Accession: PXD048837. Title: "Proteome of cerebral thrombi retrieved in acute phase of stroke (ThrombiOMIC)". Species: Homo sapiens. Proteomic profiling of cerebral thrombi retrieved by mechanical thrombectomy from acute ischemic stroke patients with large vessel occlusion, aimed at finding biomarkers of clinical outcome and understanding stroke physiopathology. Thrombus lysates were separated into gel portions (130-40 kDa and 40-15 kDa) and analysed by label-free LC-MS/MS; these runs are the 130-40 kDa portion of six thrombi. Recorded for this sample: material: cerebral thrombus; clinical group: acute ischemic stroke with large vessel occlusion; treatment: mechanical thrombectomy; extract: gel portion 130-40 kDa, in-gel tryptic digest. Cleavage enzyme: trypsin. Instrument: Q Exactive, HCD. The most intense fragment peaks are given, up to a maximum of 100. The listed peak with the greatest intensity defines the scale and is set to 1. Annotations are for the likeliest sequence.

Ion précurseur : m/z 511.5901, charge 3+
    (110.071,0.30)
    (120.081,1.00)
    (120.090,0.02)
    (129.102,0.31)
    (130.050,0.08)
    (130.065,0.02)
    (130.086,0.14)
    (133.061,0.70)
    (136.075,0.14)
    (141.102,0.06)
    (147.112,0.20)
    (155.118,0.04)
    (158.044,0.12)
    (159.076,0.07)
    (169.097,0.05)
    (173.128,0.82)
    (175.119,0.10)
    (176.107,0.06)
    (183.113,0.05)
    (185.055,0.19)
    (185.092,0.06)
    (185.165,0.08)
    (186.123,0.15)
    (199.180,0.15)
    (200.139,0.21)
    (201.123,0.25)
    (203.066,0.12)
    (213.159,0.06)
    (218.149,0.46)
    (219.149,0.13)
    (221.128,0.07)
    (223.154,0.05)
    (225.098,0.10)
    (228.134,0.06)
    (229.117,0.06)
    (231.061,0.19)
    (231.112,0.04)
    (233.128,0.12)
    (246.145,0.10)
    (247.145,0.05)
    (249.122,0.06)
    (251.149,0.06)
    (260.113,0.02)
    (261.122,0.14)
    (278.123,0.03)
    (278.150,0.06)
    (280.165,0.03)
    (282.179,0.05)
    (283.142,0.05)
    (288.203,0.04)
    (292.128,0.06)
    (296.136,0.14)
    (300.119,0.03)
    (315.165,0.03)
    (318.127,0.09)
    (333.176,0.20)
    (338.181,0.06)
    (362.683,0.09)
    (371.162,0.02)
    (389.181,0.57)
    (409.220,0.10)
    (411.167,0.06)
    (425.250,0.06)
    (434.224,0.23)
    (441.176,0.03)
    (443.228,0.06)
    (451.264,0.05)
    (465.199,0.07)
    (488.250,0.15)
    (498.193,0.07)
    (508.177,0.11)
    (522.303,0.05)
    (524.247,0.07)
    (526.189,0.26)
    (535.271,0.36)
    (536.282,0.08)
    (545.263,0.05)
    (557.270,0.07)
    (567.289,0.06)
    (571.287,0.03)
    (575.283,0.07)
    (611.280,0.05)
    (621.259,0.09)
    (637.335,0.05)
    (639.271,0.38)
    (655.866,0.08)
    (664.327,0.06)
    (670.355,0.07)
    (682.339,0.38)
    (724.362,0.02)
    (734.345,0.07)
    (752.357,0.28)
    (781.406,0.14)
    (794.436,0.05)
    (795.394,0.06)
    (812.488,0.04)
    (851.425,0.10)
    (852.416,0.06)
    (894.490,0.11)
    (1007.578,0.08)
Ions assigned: [(147.11, "y1+ +K"), (278.15, "y2+ +M"), (524.25, "y4+ +M[Oxidation]V"), (752.36, "y6+ +EV"), (201.12, "b2+ +VT"), (338.18, "b3+ +H"), (724.36, "b6+ +RET"), (362.68, "b6++"), (781.41, "b7+ +G"), (129.10, "y1-H2O+"), (130.09, "y1-NH3+"), (261.12, "y2-NH3+"), (734.35, "y6-H2O+"), (183.11, "b2-H2O+"), (173.13, "a2+"), (110.07, "imm. H")]
Candidates, best first: {"VTHRETGEVM[Oxidation]VMK": 0.95}
Mods: oxidation on M10
Chemical formula: C63H109N19O21S2
Precursor error: -0.1 ppm
Explained intensity: 23%
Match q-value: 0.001
From protein: LIM domain kinase 1 (LIMK1, P53667)
Location: 356-368
Stretches of unproven order: V1-T2, R4-T6, E8-V9, M10-V11